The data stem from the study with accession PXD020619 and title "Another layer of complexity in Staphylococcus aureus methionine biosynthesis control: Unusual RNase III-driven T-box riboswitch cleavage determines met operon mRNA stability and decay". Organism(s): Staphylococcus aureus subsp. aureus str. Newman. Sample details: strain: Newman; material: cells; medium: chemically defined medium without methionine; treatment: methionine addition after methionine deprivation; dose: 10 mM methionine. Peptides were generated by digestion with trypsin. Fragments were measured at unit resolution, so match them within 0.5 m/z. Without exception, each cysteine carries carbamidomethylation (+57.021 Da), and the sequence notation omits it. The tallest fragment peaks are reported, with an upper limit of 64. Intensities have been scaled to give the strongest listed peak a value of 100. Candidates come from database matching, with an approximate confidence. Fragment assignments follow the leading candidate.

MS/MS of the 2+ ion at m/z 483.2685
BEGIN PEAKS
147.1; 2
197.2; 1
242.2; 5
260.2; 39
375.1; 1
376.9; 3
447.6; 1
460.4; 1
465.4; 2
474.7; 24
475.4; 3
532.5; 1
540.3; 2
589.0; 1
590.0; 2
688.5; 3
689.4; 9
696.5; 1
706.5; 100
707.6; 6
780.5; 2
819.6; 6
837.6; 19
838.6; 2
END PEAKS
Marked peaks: y1 (147.1), y2 (260.2), y7 (837.6), b6 (706.5), y2-H2O (242.2), b6-H2O (688.5), b6-NH3 (689.4), b6 isotope (707.6), y7 isotope (838.6)
Candidate: KGYELDIK
Posterior probability: 85%
Other contenders: KEGYIDIK, 15%
Modifications: none
Chemical formula: C44H72N10O14
Precursor mass error: -0.5 ppm
Share of listed intensity explained: 78%
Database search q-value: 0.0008
Observed mass: 964.522 Da